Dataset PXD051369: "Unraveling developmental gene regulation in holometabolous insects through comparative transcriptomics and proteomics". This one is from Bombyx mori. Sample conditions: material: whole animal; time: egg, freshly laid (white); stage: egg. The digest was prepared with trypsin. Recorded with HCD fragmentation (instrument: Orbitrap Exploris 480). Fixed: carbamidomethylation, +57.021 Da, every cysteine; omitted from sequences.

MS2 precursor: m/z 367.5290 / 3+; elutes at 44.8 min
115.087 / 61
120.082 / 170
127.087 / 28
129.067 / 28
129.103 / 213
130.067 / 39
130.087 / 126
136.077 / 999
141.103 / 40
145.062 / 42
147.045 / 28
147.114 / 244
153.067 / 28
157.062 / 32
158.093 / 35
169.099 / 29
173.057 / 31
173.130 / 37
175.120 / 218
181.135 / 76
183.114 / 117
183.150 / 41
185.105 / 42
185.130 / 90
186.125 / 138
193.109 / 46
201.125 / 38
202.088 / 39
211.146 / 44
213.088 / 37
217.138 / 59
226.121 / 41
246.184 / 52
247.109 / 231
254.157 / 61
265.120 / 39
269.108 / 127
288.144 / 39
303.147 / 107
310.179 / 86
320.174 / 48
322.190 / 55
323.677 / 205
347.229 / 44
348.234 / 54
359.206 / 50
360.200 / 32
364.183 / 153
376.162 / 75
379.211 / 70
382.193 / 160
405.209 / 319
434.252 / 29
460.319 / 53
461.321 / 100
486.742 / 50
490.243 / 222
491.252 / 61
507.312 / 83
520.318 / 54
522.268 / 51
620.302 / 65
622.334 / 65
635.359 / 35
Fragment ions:
y1+ 147.114
y4+ 507.312
y4++ 254.157
y5+ 622.334
y6++ 360.200
b2+ 269.108
b3+ 382.193
y1-H2O+ 129.103
y1-NH3+ 130.087
b3-H2O+ 364.183
Imm-F 120.082
Top candidate: HMLPN(deam)GFRK
ID confidence: very high
Modifications: deamidation on N5; Molecular formula: C49H77N15O12S; Monoisotopic mass: 1099.5597 Da; Mass error: +5.0 ppm; Observed mass: 1099.565 Da; Order not fixed by the main ion series: H1-M2, G6-R8